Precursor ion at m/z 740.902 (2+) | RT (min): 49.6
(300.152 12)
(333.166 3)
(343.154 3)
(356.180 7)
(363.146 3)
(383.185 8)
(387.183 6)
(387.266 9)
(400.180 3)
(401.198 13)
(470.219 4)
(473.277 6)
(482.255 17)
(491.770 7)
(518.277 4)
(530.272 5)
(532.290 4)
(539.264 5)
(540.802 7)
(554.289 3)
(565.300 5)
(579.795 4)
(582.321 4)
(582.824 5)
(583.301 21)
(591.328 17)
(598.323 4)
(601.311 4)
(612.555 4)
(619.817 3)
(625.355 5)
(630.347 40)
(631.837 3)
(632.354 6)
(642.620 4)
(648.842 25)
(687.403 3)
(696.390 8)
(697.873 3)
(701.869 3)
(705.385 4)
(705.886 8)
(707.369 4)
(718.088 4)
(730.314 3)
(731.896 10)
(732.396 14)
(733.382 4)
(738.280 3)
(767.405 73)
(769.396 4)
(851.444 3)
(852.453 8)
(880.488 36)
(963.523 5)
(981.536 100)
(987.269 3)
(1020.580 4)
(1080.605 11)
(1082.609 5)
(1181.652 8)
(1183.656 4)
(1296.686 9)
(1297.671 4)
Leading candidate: ALDTVTIHNEVLR
P(correct): 99%
Lower-ranked matches: none close
Mods: none | Matched intensity: 75% | Bonds covered: 9 of 12 | Cleavage: one end was not made by the enzyme
Annotated peaks:
300.15  b3
383.19  b4-18
387.27  y3
401.20  b4
482.26  b5-18
532.29  y9-17^2
539.26  b10-17^2
540.80  y9^2
582.32  y10-18^2
582.82  y10-18^2 M+1
583.30  b6-18
591.33  y10^2
601.31  b6
630.35  y5
648.84  y11^2
696.39  b7-18
705.39  y12^2
731.90  precursor-18^2
732.40  precursor-17^2
767.41  y6
851.44  b8
880.49  y7
963.52  y8-18
981.54  y8
1080.61  y9
1181.65  y10
1296.69  y11

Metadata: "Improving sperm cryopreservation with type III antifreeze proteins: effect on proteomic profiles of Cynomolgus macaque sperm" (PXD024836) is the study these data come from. Conditions of this sample: organism: Macaca fascicularis; material: sperm. Digestion: trypsin. These spectra were measured on timsTOF Pro.